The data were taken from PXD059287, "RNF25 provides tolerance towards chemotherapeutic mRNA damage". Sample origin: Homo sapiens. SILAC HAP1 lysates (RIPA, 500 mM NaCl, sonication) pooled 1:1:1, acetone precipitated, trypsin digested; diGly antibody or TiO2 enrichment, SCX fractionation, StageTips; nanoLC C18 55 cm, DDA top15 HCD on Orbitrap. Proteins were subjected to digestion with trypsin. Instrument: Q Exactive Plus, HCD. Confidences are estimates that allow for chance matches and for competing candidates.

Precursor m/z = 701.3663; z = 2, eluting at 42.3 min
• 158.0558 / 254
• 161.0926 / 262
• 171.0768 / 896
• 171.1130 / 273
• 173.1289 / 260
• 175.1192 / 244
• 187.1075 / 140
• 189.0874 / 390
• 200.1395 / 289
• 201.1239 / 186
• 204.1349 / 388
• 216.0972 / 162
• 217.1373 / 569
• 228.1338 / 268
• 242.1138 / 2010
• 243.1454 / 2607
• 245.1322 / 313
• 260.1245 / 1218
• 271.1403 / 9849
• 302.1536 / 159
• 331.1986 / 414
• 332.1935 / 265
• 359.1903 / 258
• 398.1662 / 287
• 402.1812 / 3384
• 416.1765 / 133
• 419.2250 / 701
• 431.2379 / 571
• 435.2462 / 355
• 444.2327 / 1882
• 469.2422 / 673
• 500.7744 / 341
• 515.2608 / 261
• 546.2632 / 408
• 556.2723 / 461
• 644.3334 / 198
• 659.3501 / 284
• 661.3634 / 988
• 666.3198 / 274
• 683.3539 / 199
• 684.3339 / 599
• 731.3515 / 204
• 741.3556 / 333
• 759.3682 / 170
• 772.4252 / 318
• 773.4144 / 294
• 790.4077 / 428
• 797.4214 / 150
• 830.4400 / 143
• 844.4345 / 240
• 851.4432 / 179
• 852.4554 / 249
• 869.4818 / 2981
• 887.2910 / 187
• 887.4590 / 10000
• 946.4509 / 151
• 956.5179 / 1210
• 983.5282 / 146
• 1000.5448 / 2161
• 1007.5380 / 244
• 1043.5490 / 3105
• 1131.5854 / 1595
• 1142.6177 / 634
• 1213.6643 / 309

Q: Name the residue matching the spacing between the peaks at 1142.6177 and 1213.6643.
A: A residue mass of 71.0371, that of alanine (A), matches the observed gap of 71.0466.

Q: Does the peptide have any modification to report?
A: None to report.

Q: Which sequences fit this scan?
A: TSAVSSPLLDQQR
Estimated probability: 90%

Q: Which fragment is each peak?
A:
- y1, 175.1192
- y3, 431.2379
- y4, 546.2632
- y5, 659.3501
- y6, 772.4252
- y7, 869.4818
- y7++, 435.2462
- y8, 956.5179
- y9, 1043.5490
- y10, 1142.6177
- y11, 1213.6643
- b2, 189.0874
- b3, 260.1245
- b4, 359.1903
- y7-NH3, 852.4554
- b2-H2O, 171.0768
- b3-H2O, 242.1138
- a2, 161.0926
- a4, 331.1986

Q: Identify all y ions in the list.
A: y1, y3, y4, y5, y6, y7, y8, y9, y10 and y11.

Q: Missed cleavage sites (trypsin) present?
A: None.

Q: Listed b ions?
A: b2, b3 and b4.